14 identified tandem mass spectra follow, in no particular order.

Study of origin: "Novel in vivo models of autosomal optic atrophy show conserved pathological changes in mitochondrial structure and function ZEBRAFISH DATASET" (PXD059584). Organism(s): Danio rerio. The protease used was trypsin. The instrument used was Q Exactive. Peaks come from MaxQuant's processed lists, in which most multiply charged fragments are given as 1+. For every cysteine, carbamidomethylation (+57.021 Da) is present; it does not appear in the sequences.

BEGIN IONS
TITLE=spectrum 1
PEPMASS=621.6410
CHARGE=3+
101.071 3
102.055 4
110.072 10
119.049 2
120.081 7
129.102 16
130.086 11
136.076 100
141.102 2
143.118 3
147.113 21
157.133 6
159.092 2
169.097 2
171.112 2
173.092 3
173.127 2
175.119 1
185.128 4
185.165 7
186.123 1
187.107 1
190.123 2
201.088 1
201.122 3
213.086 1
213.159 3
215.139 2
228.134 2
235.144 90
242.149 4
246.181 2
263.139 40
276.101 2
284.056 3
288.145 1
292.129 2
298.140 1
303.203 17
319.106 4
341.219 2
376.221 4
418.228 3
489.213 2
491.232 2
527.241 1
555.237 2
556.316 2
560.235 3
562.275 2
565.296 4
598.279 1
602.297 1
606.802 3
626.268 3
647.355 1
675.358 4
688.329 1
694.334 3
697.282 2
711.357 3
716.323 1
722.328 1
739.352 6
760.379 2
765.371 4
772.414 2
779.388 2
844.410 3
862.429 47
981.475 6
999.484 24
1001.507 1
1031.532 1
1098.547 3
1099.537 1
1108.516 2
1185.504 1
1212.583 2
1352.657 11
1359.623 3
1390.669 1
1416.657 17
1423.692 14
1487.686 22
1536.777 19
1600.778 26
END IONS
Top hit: YVLAGM[+15.9949]NVHPAEFDGVK
Match confidence: 0.99
Molecular formula: C84H127N21O25S
Calculated mass: 1861.9033 Da
Error: -1.1 ppm
Intensity explained: 88%
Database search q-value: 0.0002
Source protein: Protein disulfide-isomerase A5 (pdia5, A8WG75)
Residues: 211-227
Stretches of unproven order: Y1-V2
What each peak is:
- 102.06: Imm-E
- 110.07: Imm-H
- 120.08: Imm-F
- 129.10: y1-H2O
- 130.09: y1-NH3
- 136.08: Imm-Y
- 141.10: int PA-CO
- 147.11: y1
- 157.13: int LA-CO
- 169.10: int PA
- 173.09: int AE-CO
- 185.13: int LA
- 185.17: int VL-CO
- 201.09: int AE
- 213.16: int VL
- 235.14: a2
- 242.15: int LAG
- 246.18: y2
- 263.14: b2
- 276.10: int AGM[+15.9949]
- 298.14: int PAE
- 303.20: y3
- 319.11: int GM[+15.9949]N
- 341.22: int VLAG
- 376.22: b3
- 418.23: y4
- 560.24: int PAEFD
- 565.30: y5
- 598.28: y11-NH3 2+
- 606.80: y11 2+
- 694.33: y6
- 765.37: b7
- 844.41: y8-H2O
- 862.43: y8
- 981.48: y9-H2O
- 999.48: y9
- 1098.55: b10
- 1212.58: y11
- 1352.66: y13-CH4SO
- 1359.62: y12
- 1416.66: y13
- 1423.69: y14-CH4SO
- 1487.69: y14
- 1536.78: y15-CH4SO
- 1600.78: y15

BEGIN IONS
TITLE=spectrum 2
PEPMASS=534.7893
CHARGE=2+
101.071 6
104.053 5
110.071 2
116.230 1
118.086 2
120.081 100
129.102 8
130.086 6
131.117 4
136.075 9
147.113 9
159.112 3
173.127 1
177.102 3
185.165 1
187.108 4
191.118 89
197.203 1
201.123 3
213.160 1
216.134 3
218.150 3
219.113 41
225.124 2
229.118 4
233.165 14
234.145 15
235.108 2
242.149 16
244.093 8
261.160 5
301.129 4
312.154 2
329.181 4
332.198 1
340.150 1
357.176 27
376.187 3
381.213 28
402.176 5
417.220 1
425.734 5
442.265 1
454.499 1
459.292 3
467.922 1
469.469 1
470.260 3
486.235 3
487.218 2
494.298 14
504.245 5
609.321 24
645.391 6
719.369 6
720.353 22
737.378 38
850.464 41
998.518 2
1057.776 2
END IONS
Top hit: AFIQDIFSK
Match confidence: 0.99
Molecular formula: C51H77N11O14
Calculated mass: 1067.5651 Da
Error: -1.0 ppm
Intensity explained: 87%
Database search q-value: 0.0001
Source protein: Embryonic globin beta e2 (hbbe2, Q7T1B0)
Residues: 10-18
Stretches of unproven order: A1-F2
What each peak is:
- 101.07: Imm-Q
- 120.08: Imm-F
- 129.10: y1-H2O
- 130.09: y1-NH3
- 147.11: y1
- 191.12: a2
- 201.12: int DI-CO
- 216.13: y2-H2O
- 219.11: b2
- 229.12: int DI
- 233.17: int FI-CO
- 234.15: y2
- 235.11: int FS
- 242.15: int IQ
- 244.09: int QD
- 261.16: int FI
- 332.20: b3
- 357.18: int IQD
- 376.19: int DIF
- 381.21: y3
- 417.22: y7-NH3 2+
- 425.73: y7 2+
- 470.26: int IQDI
- 494.30: y4
- 504.25: int FIQD
- 609.32: y5
- 719.37: y6-H2O
- 720.35: y6-NH3
- 737.38: y6
- 850.46: y7

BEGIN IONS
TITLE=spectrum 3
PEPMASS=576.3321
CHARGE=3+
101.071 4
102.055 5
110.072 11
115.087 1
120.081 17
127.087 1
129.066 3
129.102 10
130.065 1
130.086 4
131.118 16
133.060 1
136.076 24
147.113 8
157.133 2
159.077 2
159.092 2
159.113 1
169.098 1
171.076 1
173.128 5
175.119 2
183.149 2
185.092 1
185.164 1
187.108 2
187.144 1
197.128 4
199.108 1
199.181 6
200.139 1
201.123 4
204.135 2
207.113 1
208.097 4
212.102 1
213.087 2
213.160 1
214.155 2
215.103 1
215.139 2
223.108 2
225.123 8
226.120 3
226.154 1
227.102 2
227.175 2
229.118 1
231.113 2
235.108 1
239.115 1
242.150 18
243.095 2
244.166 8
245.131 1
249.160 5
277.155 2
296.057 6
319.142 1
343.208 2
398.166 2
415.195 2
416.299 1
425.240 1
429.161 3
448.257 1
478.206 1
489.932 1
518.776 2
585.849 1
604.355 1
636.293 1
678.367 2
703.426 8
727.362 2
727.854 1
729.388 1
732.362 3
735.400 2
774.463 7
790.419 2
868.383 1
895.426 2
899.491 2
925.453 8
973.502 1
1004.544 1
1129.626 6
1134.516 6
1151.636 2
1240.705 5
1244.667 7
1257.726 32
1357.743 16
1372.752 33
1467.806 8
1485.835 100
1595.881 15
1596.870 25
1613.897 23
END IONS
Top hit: LQIDSVQREIERLK
Match confidence: 0.99
Molecular formula: C74H131N23O24
Calculated mass: 1725.9737 Da
Error: +0.4 ppm
Intensity explained: 54%
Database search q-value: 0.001
Source protein: Uncharacterized protein LOC566445 (si:dkey-183i3.5, A0AB13A9X0)
Residues: 386-399
Stretches of unproven order: V6-E11, R12-L13
What each peak is:
- 101.07: Imm-Q
- 102.06: Imm-E
- 129.10: y1-H2O
- 130.09: y1-NH3
- 147.11: y1
- 159.11: int SV-CO
- 169.10: int SV-H2O
- 187.11: int SV
- 200.14: y3-NH3 2+
- 201.12: int ID-CO
- 214.16: a2
- 225.12: b2-NH3
- 229.12: int ID
- 242.15: b2
- 416.30: y3
- 585.85: y9 2+
- 678.37: y11-NH3 2+
- 1240.71: y10-NH3
- 1257.73: y10
- 1372.75: y11
- 1485.84: y12
- 1595.88: y13-H2O
- 1596.87: y13-NH3
- 1613.90: y13

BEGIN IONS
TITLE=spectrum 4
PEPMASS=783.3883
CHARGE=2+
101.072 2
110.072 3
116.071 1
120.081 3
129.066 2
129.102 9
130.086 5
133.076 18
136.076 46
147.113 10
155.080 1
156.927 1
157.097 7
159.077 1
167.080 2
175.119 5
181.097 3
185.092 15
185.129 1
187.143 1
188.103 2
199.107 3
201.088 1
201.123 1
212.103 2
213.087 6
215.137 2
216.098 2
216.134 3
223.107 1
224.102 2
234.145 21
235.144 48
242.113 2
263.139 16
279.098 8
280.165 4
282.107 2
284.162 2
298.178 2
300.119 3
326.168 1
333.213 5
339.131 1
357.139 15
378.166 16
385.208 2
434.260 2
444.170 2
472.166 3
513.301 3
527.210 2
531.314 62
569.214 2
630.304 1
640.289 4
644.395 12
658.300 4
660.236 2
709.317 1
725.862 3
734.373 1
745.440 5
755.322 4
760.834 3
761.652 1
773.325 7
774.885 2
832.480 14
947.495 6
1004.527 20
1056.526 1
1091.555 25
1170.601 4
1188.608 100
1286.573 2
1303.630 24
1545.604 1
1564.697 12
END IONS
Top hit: VYDPSGDSTLPTVSK
Match confidence: 0.99
Molecular formula: C68H108N16O26
Calculated mass: 1564.7621 Da
Error: -0.0 ppm
Intensity explained: 83%
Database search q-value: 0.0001
Source protein: Nucleolar protein 58 (nop58, Q6P6X6)
Residues: 428-442
Stretches of unproven order: V1-Y2
What each peak is:
- 129.10: y1-H2O
- 130.09: y1-NH3
- 136.08: Imm-Y
- 147.11: y1
- 157.10: int PS-CO
- 167.08: int PS-H2O
- 181.10: int PT-H2O
- 185.09: int PS
- 187.14: int TL-CO
- 199.11: int PT
- 201.12: int TV
- 213.09: int DP
- 215.14: int TL
- 216.13: y2-H2O
- 224.10: int PSG-H2O
- 234.15: y2
- 235.14: a2
- 242.11: int PSG
- 263.14: b2
- 279.10: int YD
- 280.17: int PTV-H2O
- 282.11: int DPS-H2O
- 298.18: int PTV
- 300.12: int DPS
- 333.21: y3
- 357.14: int DPSG
- 378.17: b3
- 385.21: int PTVS
- 434.26: y4
- 444.17: int PSGDS
- 513.30: y5-H2O
- 531.31: y5
- 644.40: y6
- 745.44: y7
- 832.48: y8
- 947.50: y9
- 1004.53: y10
- 1091.56: y11
- 1170.60: y12-H2O
- 1188.61: y12
- 1303.63: y13

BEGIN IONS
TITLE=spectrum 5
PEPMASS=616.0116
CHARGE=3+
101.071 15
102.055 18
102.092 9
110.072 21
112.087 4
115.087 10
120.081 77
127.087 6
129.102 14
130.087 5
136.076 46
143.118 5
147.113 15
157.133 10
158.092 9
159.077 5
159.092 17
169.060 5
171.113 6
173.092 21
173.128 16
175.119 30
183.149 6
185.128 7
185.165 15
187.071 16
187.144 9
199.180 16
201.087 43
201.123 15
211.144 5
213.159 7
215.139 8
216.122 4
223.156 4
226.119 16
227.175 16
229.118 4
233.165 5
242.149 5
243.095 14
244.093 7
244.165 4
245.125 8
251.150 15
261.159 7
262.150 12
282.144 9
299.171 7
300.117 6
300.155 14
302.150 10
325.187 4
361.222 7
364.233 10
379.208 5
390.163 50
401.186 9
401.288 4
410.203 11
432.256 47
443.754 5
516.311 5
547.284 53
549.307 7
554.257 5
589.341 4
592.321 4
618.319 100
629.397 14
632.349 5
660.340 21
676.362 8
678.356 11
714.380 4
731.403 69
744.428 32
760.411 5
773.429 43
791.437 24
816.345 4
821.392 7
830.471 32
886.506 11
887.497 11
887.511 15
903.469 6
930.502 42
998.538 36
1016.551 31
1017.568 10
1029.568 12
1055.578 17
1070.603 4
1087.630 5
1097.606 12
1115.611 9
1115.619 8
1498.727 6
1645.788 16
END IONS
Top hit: EGLQLHLPQVLADAVSR
Match confidence: 0.99
Molecular formula: C81H136N24O25
Calculated mass: 1845.0108 Da
Error: +1.1 ppm
Intensity explained: 54%
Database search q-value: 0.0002
Stretches of unproven order: E1-G2, Q4-H6, P8-Q9
What each peak is:
- 101.07: Imm-Q
- 102.06: a1
- 110.07: Imm-H
- 112.09: Imm-R-NH3
- 143.12: int GL-CO
- 157.13: int LA-CO
- 158.09: y1-NH3
- 159.08: a2
- 169.06: b2-H2O
- 171.11: int GL
- 175.12: y1
- 183.15: int LP-CO
- 185.13: int LA
- 185.17: int VL-CO
- 187.07: b2
- 211.14: int LP
- 213.16: int VL
- 223.16: int LH-CO
- 226.12: int PQ
- 242.15: int LQ
- 245.13: y2-NH3
- 251.15: int LH
- 262.15: y2
- 282.14: b3-H2O
- 299.17: int GLQ
- 300.16: b3
- 325.19: int PQV
- 361.22: y3
- 364.23: int LHL
- 379.21: int QLH
- 410.20: b4-H2O
- 432.26: y4
- 547.28: y5
- 549.31: b10-H2O 2+
- 618.32: y6
- 660.34: b6-H2O
- 678.36: b6
- 714.38: y7-NH3
- 731.40: y7
- 773.43: b7-H2O
- 791.44: b7
- 830.47: y8
- 998.54: b9-H2O
- 1016.55: b9
- 1055.58: y10
- 1087.63: a10
- 1097.61: b10-H2O
- 1115.62: b10

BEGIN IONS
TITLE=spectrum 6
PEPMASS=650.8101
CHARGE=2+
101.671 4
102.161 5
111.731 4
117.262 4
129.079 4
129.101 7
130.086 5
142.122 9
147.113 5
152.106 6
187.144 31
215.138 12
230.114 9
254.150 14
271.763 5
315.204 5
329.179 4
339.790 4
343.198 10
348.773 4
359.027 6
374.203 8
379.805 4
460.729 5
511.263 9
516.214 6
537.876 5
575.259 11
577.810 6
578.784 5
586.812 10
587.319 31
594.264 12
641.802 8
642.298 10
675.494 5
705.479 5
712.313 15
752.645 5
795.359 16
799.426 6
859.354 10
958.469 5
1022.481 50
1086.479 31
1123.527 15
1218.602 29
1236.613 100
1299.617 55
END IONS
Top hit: LTGAVM[+15.9949]HHGSM[+15.9949]K
Match confidence: 0.99
Molecular formula: C53H89N17O17S2
Calculated mass: 1299.6064 Da
Error: -0.6 ppm
Intensity explained: 48%
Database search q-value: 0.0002
Stretches of unproven order: G3-A4, H8-G9, S10-M11
What each peak is:
- 129.10: y1-H2O
- 130.09: y1-NH3
- 147.11: y1
- 187.14: a2
- 215.14: b2
- 230.11: int TGA
- 254.15: b3-H2O
- 315.20: a4
- 329.18: int TGAV
- 343.20: b4
- 374.20: y4-CH4SO
- 460.73: b9 2+
- 511.26: y5-CH4SO
- 575.26: y5
- 594.26: y11 2+
- 641.80: p-H2O 2+
- 642.30: p-NH3 2+
- 712.31: y6
- 795.36: y7-CH4SO
- 859.35: y7
- 1022.48: y10-CH4SO
- 1086.48: y10
- 1123.53: y11-CH4SO

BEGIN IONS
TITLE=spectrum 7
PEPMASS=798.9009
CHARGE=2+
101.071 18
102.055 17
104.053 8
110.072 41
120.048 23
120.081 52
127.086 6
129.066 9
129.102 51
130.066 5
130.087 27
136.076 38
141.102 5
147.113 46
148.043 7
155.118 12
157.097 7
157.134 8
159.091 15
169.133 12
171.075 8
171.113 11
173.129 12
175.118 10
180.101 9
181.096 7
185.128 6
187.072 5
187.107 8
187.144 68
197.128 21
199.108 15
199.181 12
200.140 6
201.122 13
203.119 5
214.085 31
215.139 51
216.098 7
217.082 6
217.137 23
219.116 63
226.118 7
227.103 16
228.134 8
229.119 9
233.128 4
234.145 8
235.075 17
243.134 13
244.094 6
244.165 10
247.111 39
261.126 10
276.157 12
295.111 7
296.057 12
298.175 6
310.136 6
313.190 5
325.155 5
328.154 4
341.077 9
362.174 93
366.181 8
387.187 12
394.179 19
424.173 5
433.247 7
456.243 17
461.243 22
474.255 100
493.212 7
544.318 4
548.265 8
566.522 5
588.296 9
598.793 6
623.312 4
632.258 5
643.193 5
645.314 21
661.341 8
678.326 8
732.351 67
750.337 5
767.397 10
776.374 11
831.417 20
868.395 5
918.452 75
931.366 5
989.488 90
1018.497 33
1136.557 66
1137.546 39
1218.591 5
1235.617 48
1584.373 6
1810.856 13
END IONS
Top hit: TLM[+15.9949]VFASVSGNPTEK
Match confidence: 0.99
Molecular formula: C69H113N17O24S
Calculated mass: 1595.7865 Da
Error: +0.5 ppm
Intensity explained: 62%
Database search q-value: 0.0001
Source protein: LRP chaperone MESD (mesd, A1L243)
Residues: 93-107
Stretches of unproven order: T1-L2, P12-T13
What each peak is:
- 102.06: Imm-E
- 104.05: Imm-M
- 120.08: Imm-F
- 129.10: y1-H2O
- 130.09: y1-NH3
- 147.11: y1
- 171.11: int PT-CO
- 181.10: int PT-H2O
- 187.11: int SV
- 187.14: a2
- 197.13: b2-H2O
- 199.11: int PT
- 215.14: b2
- 219.12: int M[+15.9949]V-CO
- 247.11: int M[+15.9949]V
- 261.13: int LM[+15.9949]
- 276.16: y2
- 298.18: b3-CH4SO
- 362.17: b3
- 394.18: int M[+15.9949]VF
- 433.25: a4
- 456.24: y4-H2O
- 461.24: b4
- 474.26: y4
- 588.30: y5
- 645.31: y6
- 661.34: b6-H2O
- 732.35: y7
- 831.42: y8
- 918.45: y9
- 989.49: y10
- 1136.56: y11
- 1218.59: y12-NH3
- 1235.62: y12

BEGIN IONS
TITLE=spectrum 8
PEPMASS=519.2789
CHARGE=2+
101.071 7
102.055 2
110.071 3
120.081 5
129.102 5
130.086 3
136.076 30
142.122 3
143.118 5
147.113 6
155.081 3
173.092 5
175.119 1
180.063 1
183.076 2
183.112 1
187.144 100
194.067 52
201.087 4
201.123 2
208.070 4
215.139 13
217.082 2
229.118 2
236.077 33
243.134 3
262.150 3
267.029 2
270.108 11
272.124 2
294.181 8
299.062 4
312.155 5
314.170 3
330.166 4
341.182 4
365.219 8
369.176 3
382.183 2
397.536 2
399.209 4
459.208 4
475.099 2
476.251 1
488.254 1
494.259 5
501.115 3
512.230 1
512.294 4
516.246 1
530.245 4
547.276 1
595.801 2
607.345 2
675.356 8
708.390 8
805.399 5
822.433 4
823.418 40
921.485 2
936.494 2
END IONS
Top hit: TLDTLEAFK
Match confidence: 0.99
Molecular formula: C47H76N10O16
Calculated mass: 1036.5441 Da
Error: -0.8 ppm
Intensity explained: 53%
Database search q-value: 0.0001
Source protein: 2',3'-cyclic-nucleotide 3'-phosphodiesterase (cnp, A0AC58J1L0)
Residues: 213-221
Stretches of unproven order: T1-L2
What each peak is:
- 102.06: Imm-E
- 120.08: Imm-F
- 129.10: y1-H2O
- 130.09: y1-NH3
- 147.11: y1
- 173.09: int EA-CO
- 183.08: int EA-H2O
- 187.14: a2
- 201.09: int EA
- 201.12: int LD-CO
- 215.14: b2
- 217.08: int DT
- 229.12: int LD
- 243.13: int LE
- 294.18: y2
- 312.16: b3-H2O
- 314.17: int LEA
- 330.17: b3
- 365.22: y3
- 459.21: int DTLE
- 476.25: y4-H2O
- 494.26: y4
- 607.35: y5
- 708.39: y6
- 823.42: y7

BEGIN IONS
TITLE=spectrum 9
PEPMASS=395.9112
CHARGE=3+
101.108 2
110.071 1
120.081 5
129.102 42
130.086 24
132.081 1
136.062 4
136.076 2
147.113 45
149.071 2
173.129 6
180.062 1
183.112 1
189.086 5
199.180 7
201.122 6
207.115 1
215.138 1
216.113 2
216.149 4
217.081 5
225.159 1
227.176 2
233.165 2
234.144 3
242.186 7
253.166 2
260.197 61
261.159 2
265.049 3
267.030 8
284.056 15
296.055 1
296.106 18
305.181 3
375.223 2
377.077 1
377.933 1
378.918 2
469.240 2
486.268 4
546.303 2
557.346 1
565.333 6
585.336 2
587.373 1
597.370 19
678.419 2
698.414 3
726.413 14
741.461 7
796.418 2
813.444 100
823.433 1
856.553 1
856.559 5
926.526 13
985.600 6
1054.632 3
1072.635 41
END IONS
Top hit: ISELRVIDLK
Match confidence: 0.99
Molecular formula: C53H96N14O16
Calculated mass: 1184.7129 Da
Error: -0.9 ppm
Intensity explained: 53%
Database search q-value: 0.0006
Source protein: Scaffold attachment factor B1 isoform X1 (safb, A0AC58IDS4)
Residues: 52-61
Stretches of unproven order: L4-R5
What each peak is:
- 101.11: Imm-K
- 129.10: y1-H2O
- 130.09: y1-NH3
- 147.11: y1
- 173.13: a2
- 183.11: b2-H2O
- 189.09: int SE-CO
- 201.12: b2
- 217.08: int SE
- 242.19: y2-H2O
- 260.20: y2
- 375.22: y3
- 486.27: int SELR
- 587.37: y5
- 698.41: b6
- 856.56: y7
- 926.53: b8
- 985.60: y8
- 1054.63: y9-H2O
- 1072.64: y9

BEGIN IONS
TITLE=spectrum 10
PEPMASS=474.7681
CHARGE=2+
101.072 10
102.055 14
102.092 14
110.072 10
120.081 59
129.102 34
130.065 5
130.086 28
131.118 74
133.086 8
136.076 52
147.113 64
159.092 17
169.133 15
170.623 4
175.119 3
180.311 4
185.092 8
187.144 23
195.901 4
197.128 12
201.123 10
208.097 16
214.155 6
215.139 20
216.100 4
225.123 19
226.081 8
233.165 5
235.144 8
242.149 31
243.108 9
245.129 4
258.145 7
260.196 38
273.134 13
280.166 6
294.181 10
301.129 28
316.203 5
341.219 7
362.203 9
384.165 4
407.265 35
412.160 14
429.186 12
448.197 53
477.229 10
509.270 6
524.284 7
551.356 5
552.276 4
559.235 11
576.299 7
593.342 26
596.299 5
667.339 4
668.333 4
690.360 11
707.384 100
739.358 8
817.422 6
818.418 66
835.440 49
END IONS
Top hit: LQNWFLK
Match confidence: 0.99
Molecular formula: C47H69N11O10
Calculated mass: 947.5229 Da
Error: -1.3 ppm
Intensity explained: 60%
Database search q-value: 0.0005
Source protein: Flavin-containing monooxygenase (fmo5, Q7T1D7)
Residues: 240-246
Stretches of unproven order: none
What each peak is:
- 101.07: Imm-Q
- 120.08: Imm-F
- 129.10: y1-H2O
- 130.09: y1-NH3
- 147.11: y1
- 159.09: Imm-W
- 214.16: a2
- 225.12: b2-NH3
- 242.15: b2
- 243.11: int QN
- 260.20: y2
- 273.13: int NW-CO
- 301.13: int NW
- 407.27: y3
- 429.19: int QNW
- 448.20: int NWF
- 593.34: y4
- 690.36: y5-NH3
- 707.38: y5
- 818.42: y6-NH3
- 835.44: y6

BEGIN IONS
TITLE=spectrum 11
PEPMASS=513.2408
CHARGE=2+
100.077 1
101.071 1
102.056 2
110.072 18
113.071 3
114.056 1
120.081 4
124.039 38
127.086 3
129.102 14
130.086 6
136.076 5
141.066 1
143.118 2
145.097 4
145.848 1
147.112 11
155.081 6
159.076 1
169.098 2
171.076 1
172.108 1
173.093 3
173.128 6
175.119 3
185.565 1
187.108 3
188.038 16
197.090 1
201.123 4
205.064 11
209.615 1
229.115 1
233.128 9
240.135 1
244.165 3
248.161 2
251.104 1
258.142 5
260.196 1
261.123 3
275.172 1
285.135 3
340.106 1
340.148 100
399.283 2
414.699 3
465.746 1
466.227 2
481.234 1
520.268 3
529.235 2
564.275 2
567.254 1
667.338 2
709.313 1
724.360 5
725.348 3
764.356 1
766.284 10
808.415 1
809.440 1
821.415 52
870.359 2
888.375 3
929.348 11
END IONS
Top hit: GM[+15.9949]PGFSSAQK
Match confidence: 0.99
Molecular formula: C43H68N12O15S
Calculated mass: 1024.4648 Da
Error: +2.2 ppm
Intensity explained: 28%
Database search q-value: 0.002
Source protein: Isovaleryl-CoA dehydrogenase, mitochondrial (ivd, Q7ZTH9)
Residues: 225-234
Stretches of unproven order: G1-M2, S6-A8
What each peak is:
- 101.07: Imm-Q
- 120.08: Imm-F
- 129.10: y1-H2O
- 130.09: y1-NH3
- 141.07: b2-CH4SO
- 147.11: y1
- 205.06: b2
- 258.14: y2-NH3
- 275.17: y2
- 520.27: y5
- 667.34: y6
- 724.36: y7
- 821.42: y8

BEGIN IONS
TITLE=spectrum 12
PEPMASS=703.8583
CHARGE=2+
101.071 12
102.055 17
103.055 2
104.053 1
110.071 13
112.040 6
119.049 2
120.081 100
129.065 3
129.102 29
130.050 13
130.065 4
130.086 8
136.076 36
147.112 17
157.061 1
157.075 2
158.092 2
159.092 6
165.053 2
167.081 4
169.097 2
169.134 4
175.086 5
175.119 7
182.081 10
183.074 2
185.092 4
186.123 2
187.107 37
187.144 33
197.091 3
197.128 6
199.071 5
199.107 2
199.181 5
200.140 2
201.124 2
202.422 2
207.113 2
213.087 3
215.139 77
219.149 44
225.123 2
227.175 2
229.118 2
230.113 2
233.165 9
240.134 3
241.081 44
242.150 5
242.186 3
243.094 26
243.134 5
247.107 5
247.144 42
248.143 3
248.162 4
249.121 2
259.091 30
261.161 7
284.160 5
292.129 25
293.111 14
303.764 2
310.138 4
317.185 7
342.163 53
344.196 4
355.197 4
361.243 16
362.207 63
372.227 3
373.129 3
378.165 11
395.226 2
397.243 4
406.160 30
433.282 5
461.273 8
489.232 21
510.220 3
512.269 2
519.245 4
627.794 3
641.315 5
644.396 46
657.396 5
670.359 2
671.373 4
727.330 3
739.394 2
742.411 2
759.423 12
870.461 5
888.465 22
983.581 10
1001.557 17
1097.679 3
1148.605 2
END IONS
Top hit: [+42.0106]-SEFLEDPSVLTK
Match confidence: 0.99
Molecular formula: C63H99N13O23
Calculated mass: 1405.6977 Da
Error: +3.1 ppm
Intensity explained: 37%
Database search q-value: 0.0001
Source protein: Thymopoietin a (tmpoa, Q5RGX4)
Residues: 2-13
Stretches of unproven order: P7-V9
What each peak is:
- 102.06: a1
- 120.08: Imm-F
- 129.10: y1-H2O
- 130.05: b1
- 130.09: y1-NH3
- 147.11: y1
- 241.08: b2-H2O
- 248.16: y2
- 259.09: b2
- 284.16: int PSV
- 361.24: y3
- 378.17: a3
- 397.24: int PSVL
- 406.16: b3
- 519.25: b4
- 644.40: y6
- 759.42: y7
- 870.46: y8-H2O
- 888.47: y8
- 1001.56: y9
- 1148.61: y10

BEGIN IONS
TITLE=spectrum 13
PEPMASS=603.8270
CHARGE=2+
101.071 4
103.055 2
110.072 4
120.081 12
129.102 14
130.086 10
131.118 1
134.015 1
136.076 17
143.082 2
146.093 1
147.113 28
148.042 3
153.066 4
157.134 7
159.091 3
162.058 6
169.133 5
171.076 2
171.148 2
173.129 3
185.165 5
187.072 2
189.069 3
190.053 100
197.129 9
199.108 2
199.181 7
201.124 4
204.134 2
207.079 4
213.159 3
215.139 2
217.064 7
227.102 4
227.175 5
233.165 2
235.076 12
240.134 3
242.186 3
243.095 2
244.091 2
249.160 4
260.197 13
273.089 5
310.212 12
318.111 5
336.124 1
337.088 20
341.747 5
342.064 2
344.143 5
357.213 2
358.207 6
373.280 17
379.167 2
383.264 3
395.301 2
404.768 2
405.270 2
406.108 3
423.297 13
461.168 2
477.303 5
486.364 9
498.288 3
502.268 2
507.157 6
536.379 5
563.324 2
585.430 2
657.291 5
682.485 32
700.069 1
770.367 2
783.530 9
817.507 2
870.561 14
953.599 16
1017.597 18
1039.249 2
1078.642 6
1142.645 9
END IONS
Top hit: [+42.0106]-M[+15.9949]M[+15.9949]STPVILLK
Match confidence: 0.99
Molecular formula: C53H95N11O16S2
Calculated mass: 1205.6400 Da
Error: -0.4 ppm
Intensity explained: 74%
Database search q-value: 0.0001
Source protein: T-complex protein 1 subunit eta (cct7, Q8JHG7)
Residues: 1-10
Stretches of unproven order: none
What each peak is:
- 129.10: y1-H2O
- 130.09: y1-NH3
- 147.11: y1
- 162.06: a1
- 169.13: int PV-CO
- 185.17: int VI-CO
- 190.05: b1
- 197.13: int PV
- 199.11: int TP
- 199.18: int IL-CO
- 207.08: int M[+15.9949]S-CO
- 213.16: int VI
- 217.06: int M[+15.9949]S-H2O
- 227.18: int IL
- 235.08: int M[+15.9949]S
- 242.19: y2-H2O
- 260.20: y2
- 273.09: b2-CH4SO
- 310.21: int PVI
- 318.11: int M[+15.9949]ST-H2O
- 336.12: int M[+15.9949]ST
- 337.09: b2
- 341.75: y6 2+
- 373.28: y3
- 383.26: y7-H2O 2+
- 406.11: b3-H2O
- 423.30: int PVIL
- 461.17: b4-CH4SO
- 486.36: y4
- 507.16: b4-H2O
- 536.38: int PVILL
- 585.43: y5
- 657.29: b6-CH4SO
- 682.49: y6
- 783.53: y7
- 870.56: y8
- 953.60: y9-CH4SO
- 1017.60: y9

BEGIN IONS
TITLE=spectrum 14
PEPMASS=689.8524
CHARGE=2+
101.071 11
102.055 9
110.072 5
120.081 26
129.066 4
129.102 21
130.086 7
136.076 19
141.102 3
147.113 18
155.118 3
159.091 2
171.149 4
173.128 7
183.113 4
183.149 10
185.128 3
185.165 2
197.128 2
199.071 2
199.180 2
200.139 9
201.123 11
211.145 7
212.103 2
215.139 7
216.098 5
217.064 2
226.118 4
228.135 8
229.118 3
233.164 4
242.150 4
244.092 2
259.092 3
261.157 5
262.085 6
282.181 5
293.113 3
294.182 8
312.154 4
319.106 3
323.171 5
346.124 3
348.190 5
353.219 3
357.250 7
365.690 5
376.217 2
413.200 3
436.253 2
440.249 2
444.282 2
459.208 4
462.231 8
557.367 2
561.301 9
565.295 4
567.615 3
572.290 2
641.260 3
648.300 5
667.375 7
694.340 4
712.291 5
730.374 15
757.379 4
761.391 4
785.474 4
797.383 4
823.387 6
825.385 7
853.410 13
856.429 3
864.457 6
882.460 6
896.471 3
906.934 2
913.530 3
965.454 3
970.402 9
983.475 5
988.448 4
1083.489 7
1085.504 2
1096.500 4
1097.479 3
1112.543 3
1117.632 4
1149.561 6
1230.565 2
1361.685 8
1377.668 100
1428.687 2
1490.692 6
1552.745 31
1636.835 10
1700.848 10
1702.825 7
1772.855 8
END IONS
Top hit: M[+15.9949]NGFQLDLSPLK
Match confidence: 0.90
Molecular formula: C61H99N15O19S
Calculated mass: 1377.6962 Da
Error: -4.3 ppm
Intensity explained: 17%
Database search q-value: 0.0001
Source protein: Synaptophysin-like protein 2b isoform X1 (sypl2b, A0A8M6Z851)
Residues: 8-19
Stretches of unproven order: M1-N2, L6-D7, P10-L11
What each peak is:
- 101.07: Imm-Q
- 120.08: Imm-F
- 129.10: y1-H2O
- 130.09: y1-NH3
- 147.11: y1
- 262.09: b2
- 319.11: b3
- 357.25: y3
- 444.28: y4
- 557.37: y5
- 785.47: y7
- 913.53: y8
- 1117.63: y10